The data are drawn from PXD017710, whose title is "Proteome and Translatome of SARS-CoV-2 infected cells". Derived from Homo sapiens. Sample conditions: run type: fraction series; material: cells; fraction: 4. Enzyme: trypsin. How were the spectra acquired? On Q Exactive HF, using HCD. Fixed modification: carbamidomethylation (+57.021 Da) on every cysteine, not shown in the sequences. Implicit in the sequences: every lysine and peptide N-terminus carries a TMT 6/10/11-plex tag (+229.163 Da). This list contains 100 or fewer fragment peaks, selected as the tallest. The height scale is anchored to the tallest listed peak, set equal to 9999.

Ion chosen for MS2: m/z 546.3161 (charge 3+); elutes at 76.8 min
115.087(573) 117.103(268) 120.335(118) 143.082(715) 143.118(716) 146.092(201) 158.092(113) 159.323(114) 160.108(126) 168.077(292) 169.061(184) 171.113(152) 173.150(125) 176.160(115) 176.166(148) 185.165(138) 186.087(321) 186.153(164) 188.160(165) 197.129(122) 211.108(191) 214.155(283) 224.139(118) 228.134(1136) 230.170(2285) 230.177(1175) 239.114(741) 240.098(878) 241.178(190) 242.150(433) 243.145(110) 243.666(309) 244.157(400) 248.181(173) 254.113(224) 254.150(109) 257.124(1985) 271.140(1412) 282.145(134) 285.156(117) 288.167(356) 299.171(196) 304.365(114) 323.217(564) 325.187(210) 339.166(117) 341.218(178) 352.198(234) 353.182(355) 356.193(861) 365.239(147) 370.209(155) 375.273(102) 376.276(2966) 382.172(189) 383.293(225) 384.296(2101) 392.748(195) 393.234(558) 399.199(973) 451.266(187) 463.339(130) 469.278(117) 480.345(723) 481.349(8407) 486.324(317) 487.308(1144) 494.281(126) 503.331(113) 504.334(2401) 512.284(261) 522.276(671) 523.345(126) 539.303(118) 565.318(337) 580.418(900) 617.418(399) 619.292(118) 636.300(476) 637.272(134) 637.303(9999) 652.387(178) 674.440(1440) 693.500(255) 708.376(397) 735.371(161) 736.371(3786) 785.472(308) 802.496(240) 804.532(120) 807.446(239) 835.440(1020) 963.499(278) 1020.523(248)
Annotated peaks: int GL-CO = 143.118; int QG-CO = 158.092; int GL = 171.113; int QG = 186.087; int LQ-CO = 214.155; int VQ = 228.134; whole tag = 230.170; int LQ = 242.150; y2-NH3(2+) = 244.157; int VQG = 285.156; int QGL = 299.171; a1 = 365.239; y1 = 376.276; b1 = 393.234; y2-H2O = 486.324; y2-NH3 = 487.308; a2 = 494.281; y2 = 504.334; b2 = 522.276; y3 = 617.418; b3-H2O = 619.292; b3 = 637.303; y4 = 674.440; a4 = 708.376; b4 = 736.371; y5-NH3 = 785.472; y5 = 802.496; a5 = 807.446; b5 = 835.440; b6 = 963.499; b7 = 1020.523
Sequences that fit: {"YEDVVQGLQK": "near certain"}
Modifications: only the fixed ones | Molecular formula: C68[13C]8H123N15[15N]2O22 | Calculated mass: 1635.9238 Da | Organism: Homo sapiens | Order taken from the database: none